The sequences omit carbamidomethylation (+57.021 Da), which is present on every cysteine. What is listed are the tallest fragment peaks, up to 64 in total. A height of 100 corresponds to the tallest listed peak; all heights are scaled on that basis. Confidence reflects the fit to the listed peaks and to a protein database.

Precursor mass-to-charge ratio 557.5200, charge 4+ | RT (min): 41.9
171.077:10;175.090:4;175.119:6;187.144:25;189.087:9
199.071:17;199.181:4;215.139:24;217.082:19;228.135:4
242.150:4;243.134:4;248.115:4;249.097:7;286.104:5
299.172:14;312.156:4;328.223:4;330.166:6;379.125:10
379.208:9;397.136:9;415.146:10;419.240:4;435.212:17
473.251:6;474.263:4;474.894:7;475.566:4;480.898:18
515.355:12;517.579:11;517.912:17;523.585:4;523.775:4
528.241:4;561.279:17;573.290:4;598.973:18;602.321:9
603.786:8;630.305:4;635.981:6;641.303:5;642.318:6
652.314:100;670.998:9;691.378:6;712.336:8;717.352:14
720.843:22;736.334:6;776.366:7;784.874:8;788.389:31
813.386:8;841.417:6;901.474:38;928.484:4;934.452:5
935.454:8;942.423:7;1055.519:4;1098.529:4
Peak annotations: y1 at 175.119 | a2 at 189.087 | b2-H2O at 199.071 | int(EL-CO) at 215.139 | b2 at 217.082 | int(LQ) at 242.150 | int(EL) at 243.134 | b3-H2O at 286.104 | int(SEL-H2O) at 312.156 | int(SEL) at 330.166 | int(LQH) at 379.208 | b4-H2O at 415.146 | y3 at 419.240 | y11^3+ at 435.212 | y8^2+ at 473.251 | y12^3+ at 480.898 | y13^3+ at 523.585 | y9^2+ at 523.775 | y14^3+ at 561.279 | y15^3+ at 598.973 | y10^2+ at 603.786 | y11^2+ at 652.314 | y17^3+ at 670.998 | y12-NH3^2+ at 712.336 | y12^2+ at 720.843 | y13-NH3^2+ at 776.366 | y13^2+ at 784.874 | y14^2+ at 841.417
Top hit: ESSELLQHPCTPSGERPFR
Match probability: 99%
Modifications: only the fixed ones
Calculated monoisotopic mass: 2226.0488 Da
Intensity explained: 54%
Backbone bonds with an ion: 11 of 18
From protein: Zinc finger protein 319 (ZNF319, Q9P2F9)
Location: 298-316
Organism: Homo sapiens
Measured neutral mass: 2226.051 Da
Stretches of unproven order: E1-S2, S3-E4, P12-R16, P17-F18

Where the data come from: The sample is from Homo sapiens. The sample: strain: U2OS; treatment: untreated; time: 0 h; extract: His10-SUMO-2 conjugate purification (denaturing). Enzyme: trypsin. The data were collected using HCD fragmentation.